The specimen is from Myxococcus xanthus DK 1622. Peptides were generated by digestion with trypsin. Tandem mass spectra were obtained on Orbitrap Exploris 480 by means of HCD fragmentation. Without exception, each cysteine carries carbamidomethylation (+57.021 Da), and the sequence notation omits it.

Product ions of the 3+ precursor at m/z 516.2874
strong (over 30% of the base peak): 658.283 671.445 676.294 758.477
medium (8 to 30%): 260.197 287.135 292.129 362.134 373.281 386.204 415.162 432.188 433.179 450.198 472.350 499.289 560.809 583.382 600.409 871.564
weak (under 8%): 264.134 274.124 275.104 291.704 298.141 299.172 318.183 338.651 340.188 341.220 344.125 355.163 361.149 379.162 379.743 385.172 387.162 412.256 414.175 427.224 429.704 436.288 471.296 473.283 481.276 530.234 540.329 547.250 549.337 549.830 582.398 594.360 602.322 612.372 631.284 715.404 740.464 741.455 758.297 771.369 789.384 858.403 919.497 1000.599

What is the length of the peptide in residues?
Residues: 14.

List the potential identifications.
  QYSAPEISAQVLLK, probability 0.99

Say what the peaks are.
260.197,y2
264.134,a2
275.104,b2-NH3
287.135,internal SAQ
292.129,b2
298.141,internal APE
299.172,internal AQV
340.188,internal PEI
341.220,internal QVL
361.149,b3-H2O
362.134,b3-NH3
373.281,y3
379.162,b3
379.743,y7(2+)
385.172,internal SAPE
386.204,internal SAQV
412.256,internal AQVL
432.188,b4-H2O
436.288,y8(2+)
450.198,b4
472.350,y4
540.329,y10-H2O(2+)
547.250,b5
549.337,y10(2+)
583.382,y5-NH3
600.409,y5
658.283,b6-H2O
671.445,y6
676.294,b6
740.464,y7-H2O
741.455,y7-NH3
758.477,y7
771.369,b7-H2O
789.384,b7
858.403,b8-H2O
871.564,y8
1000.599,y9

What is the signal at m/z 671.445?
At m/z 671.445 the ion is y6, which denotes the last 6 residues (AQVLLK), charge 1+.